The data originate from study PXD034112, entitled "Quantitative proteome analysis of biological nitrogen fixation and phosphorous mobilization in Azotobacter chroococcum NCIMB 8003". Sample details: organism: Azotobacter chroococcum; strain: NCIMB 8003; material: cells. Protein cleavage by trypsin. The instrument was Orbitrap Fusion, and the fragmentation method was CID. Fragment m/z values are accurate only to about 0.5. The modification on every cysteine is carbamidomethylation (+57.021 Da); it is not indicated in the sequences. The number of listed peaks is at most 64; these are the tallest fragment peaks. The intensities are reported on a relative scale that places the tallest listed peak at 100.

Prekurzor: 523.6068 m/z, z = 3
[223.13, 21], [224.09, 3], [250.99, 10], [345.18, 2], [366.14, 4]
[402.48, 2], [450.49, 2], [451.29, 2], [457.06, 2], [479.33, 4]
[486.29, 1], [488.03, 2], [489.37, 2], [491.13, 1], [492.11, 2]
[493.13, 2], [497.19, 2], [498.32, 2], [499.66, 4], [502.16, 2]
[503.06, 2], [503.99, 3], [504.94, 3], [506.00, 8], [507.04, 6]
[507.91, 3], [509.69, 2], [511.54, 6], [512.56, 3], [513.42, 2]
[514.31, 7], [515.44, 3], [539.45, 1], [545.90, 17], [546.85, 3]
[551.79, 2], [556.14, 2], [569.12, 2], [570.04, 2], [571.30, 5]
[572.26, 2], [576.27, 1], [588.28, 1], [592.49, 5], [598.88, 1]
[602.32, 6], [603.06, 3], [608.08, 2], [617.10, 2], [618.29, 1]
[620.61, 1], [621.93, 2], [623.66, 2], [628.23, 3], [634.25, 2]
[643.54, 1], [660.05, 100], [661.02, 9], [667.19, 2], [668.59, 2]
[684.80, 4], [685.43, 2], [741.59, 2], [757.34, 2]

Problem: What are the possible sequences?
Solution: SYDIPHVWPEAVR
Posterior probability: 99%

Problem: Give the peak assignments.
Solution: y_11++ 660.05; a_2+ 223.13; y_9++ 545.90; b_2+ 250.99; y_10++ 602.32; y_5+ 571.30; b_3+ 366.14; b_4+ 479.33; y_8++ 497.19; y_3+ 345.18; y_5+ iso1 572.26

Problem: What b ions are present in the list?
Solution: b2, b3 and b4.

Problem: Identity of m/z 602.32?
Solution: m/z 602.32 is labelled y_10++, which refers to the last 10 residues (IPHVWPEAVR), charge 2+.